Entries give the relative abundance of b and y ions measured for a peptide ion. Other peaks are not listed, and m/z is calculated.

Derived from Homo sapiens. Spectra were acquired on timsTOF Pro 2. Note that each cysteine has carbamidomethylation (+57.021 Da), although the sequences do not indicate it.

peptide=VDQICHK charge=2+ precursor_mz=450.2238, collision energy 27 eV
284.172[80] y2
343.161[64] b3
444.202[81] y3
456.245[42] b4
557.286[94] y4
685.345[37] y5
800.372[100] y6

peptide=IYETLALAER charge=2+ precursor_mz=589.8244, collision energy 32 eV
277.155[35] b2
375.199[29] y3
406.197[39] b3
488.283[38] y4
507.245[27] b4
559.320[100] y5
672.404[51] y6
691.366[18] b6
773.452[92] y7
902.494[65] y8
1065.557[22] y9

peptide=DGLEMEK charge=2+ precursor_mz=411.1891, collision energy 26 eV
276.155[13] y2
286.140[26] b3
407.196[87] y3
415.182[4] b4
536.238[100] y4
546.223[3] b5
649.323[40] y5
706.344[21] y6

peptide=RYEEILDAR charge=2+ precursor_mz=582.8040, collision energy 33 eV
246.156[83] y2
361.183[60] y3
449.214[26] b3
474.267[22] y4
578.257[31] b4
587.351[31] y5
691.341[19] b5
716.394[22] y6
804.425[34] b6
845.436[21] y7
919.452[100] b7
1008.500[11] y8

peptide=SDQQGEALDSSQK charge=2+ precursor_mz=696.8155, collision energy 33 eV
275.171[61] y2
331.125[43] b3
362.203[31] y3
449.235[83] y4
459.183[35] b4
516.205[37] b5
564.262[53] y5
645.247[100] b6
677.346[79] y6
716.285[40] b7
748.384[58] y7
829.369[41] b8
877.426[53] y8
934.448[75] y9
944.396[40] b9
1062.506[45] y10
1190.565[33] y11

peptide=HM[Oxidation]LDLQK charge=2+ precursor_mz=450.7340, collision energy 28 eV
275.171[76] y2
285.102[66] b2
503.282[63] y4
513.213[100] b4
616.366[18] y5
626.297[57] b5
763.402[42] y6

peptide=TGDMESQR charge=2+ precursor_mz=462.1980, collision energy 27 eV
274.103[100] b3
390.210[64] y3
519.252[100] y4
534.186[87] b5
650.293[47] y5
765.320[83] y6
822.341[91] y7

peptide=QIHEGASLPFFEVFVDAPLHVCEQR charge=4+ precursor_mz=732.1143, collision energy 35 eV
418.717[66] b8^2
508.251[46] b4
519.761[82] y8^2
540.777[68] b10^2
592.251[50] y4
612.793[81] y10^2
614.311[54] b11^2
678.833[100] b12^2
691.319[15] y5
723.342[60] b7
735.862[16] y12^2
785.396[40] y13^2
828.378[51] y6
836.426[16] b8
849.917[46] y14^2
933.479[31] b9
941.462[79] y7
1038.515[43] y8

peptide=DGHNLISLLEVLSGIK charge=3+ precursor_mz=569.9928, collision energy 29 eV
308.705[33] y6^2
310.115[16] b3
404.250[13] y4
424.158[41] b4
517.334[53] y5
537.242[50] b5
546.788[41] b10^2
616.403[55] y6
650.326[14] b6
737.358[100] b7
745.445[79] y7
850.442[13] b8
858.529[30] y8
963.526[57] b9
971.614[29] y9

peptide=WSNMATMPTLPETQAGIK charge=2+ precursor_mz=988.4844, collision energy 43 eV
260.197[38] y2
388.162[70] b3
388.255[16] y4
516.314[55] y5
519.202[62] b4
590.239[100] b5
617.362[14] y6
691.287[47] b6
746.404[42] y7
822.327[14] b7
843.457[58] y8
956.541[14] y9
1154.642[62] y11
1285.682[14] y12

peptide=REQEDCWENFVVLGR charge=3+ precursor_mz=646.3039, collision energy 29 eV
232.140[86] y2
286.151[62] b2
329.643[58] b5^2
345.224[74] y3
409.659[26] b6^2
414.210[38] b3
444.293[46] y4
502.698[48] b7^2
543.252[43] b4
543.361[87] y5
567.219[60] b8^2
624.241[47] b9^2
658.279[95] b5
690.430[56] y6
697.775[72] b10^2
747.309[63] b11^2
804.473[38] y7
818.310[100] b6
933.515[33] y8
1004.389[58] b7

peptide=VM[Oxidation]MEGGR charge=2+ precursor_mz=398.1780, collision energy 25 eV
247.111[22] b2
289.162[42] y3
378.152[21] b3
418.204[49] y4
549.245[100] y5
696.280[44] y6

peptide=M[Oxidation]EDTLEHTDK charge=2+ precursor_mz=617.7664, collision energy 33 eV
262.140[54] y2
277.085[57] b2
363.187[48] y3
392.112[15] b3
500.246[82] y4
606.244[12] b5
629.289[100] y5
735.287[30] b6
742.373[50] y6
843.421[25] y7
958.448[27] y8
973.393[12] b8
1087.490[32] y9

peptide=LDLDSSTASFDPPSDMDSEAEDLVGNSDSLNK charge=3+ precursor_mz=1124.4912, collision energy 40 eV
389.190[67] y7^2
461.272[85] y4
576.299[19] y5
663.331[48] y6
732.341[56] b7
777.374[91] y7
803.378[72] b8
834.395[100] y8
890.410[22] b9
933.464[20] y9
1037.479[41] b10
1110.484[43] y21^2
1152.505[100] b11
1161.575[37] y11
1167.998[48] y22^2
1346.611[98] b13
1433.643[19] b14